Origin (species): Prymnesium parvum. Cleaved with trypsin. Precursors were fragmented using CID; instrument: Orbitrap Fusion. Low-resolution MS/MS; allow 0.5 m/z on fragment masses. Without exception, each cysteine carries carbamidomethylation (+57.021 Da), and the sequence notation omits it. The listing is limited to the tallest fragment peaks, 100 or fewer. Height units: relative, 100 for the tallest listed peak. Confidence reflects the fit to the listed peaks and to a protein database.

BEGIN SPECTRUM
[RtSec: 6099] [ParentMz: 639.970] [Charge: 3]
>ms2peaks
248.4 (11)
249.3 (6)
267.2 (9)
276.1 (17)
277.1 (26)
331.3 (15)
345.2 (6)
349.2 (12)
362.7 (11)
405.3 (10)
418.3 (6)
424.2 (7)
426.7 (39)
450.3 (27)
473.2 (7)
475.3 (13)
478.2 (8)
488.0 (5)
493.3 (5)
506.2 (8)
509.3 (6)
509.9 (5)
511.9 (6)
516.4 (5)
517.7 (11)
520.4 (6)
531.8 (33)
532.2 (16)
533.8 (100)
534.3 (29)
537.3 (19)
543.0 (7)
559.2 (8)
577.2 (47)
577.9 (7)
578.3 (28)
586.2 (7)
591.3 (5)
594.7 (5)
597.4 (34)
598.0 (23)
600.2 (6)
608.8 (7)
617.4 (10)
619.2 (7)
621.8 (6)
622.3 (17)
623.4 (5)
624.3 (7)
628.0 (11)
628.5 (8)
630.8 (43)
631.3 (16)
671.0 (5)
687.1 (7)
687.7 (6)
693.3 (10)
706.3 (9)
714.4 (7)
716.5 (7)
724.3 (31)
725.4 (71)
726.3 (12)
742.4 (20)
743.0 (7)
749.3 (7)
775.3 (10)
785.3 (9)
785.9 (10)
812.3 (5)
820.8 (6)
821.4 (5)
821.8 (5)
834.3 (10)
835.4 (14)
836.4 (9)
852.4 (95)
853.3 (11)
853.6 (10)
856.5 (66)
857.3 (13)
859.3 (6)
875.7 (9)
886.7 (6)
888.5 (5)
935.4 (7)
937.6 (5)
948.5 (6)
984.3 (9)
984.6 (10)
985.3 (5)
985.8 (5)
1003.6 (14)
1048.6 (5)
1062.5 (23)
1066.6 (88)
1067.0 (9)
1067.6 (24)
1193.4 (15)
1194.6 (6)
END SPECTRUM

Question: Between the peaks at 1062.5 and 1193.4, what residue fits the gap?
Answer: Subtraction gives 130.9, which matches the residue mass of methionine (M) (131.0).

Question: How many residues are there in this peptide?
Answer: A total of 17 residues.

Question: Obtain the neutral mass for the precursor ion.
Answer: It comes to 1916.888 Da, via (m/z − 1.00728) × 3.

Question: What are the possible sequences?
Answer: {"FEGGDAFQPLMFQTTTK": "99%"}

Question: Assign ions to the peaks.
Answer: 533.8 -> y9^2, 852.4 -> b8, 1066.6 -> y9, 725.4 -> y6, 856.5 -> y7, 577.2 -> b6, 426.7 -> b8^2, 597.4 -> b11^2, 531.8 -> b10^2, 724.3 -> b7, 578.3 -> y5, 450.3 -> y4, 277.1 -> b2, 1062.5 -> b10, 598.0 -> y10^2, 1193.4 -> b11, 475.3 -> b9^2, 726.3 -> y6 M+1, 349.2 -> y3, 853.3 -> b8 M+1, 785.9 -> b14^2, 834.3 -> b8-H2O, 706.3 -> b7-H2O, 559.2 -> b6-H2O, 478.2 -> a5, 506.2 -> b5, 1048.6 -> y9-H2O, 821.4 -> y15^2

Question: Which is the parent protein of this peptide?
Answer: Limiting CO2-inducible protein B/C beta carbonyic anhydrase domain-containing protein (AB1Y20_009392, A0AB34K479), residues 277 to 293.